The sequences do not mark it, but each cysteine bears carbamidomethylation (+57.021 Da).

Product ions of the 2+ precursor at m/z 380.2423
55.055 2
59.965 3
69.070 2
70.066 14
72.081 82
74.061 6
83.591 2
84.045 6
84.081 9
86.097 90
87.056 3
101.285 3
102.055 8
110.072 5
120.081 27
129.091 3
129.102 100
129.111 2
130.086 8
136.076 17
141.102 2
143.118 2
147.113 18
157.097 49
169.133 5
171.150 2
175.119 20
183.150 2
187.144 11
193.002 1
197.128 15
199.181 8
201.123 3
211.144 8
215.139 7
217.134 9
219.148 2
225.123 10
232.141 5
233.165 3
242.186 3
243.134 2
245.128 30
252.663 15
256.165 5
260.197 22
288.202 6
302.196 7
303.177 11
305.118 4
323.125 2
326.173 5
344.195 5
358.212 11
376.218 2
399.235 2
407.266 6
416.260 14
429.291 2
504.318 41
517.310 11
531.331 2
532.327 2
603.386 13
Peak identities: 147.113 -> y1, 260.197 -> y2, 407.266 -> y3, 504.318 -> y4, 252.663 -> y4++, 603.386 -> y5, 302.196 -> y5++, 157.097 -> b2, 256.165 -> b3, 130.086 -> y1-NH3, 242.186 -> y2-H2O, 129.102 -> a2, 169.133 -> VP-CO internal, 197.128 -> VP internal, 217.134 -> PF-CO internal, 245.128 -> PF internal, 344.195 -> VPF internal, 358.212 -> PFI internal, 70.066 -> immonium P, 72.081 -> immonium V, 84.081 -> immonium K-NH3, 86.097 -> immonium L/I, 120.081 -> immonium F
Plausible peptides:
1. GVVPFIK (98%)
Mods: none | Theoretical neutral mass: 758.4691 Da | Precursor error: +1.3 ppm | Backbone bonds with an ion: 5 of 6 | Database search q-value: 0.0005 | Protein match: apyrase (PSYICH_LOCUS11944, A0A9P0D293) | Location: 131-137 | Protein's organism: Psylliodes chrysocephalus | Measured neutral mass: 758.470 Da | Order not fixed by the main ion series: G1-V2

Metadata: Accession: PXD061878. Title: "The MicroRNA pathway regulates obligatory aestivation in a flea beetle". Material from Psylliodes chrysocephalus was analysed. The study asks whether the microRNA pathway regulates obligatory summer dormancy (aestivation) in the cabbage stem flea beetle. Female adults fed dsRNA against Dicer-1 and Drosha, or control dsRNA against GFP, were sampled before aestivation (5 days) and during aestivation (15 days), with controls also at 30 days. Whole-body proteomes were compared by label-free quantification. Conditions of this sample: material: whole body, adult females (pool of 4). The digesting enzyme was trypsin. Data were collected with HCD fragmentation on Q Exactive.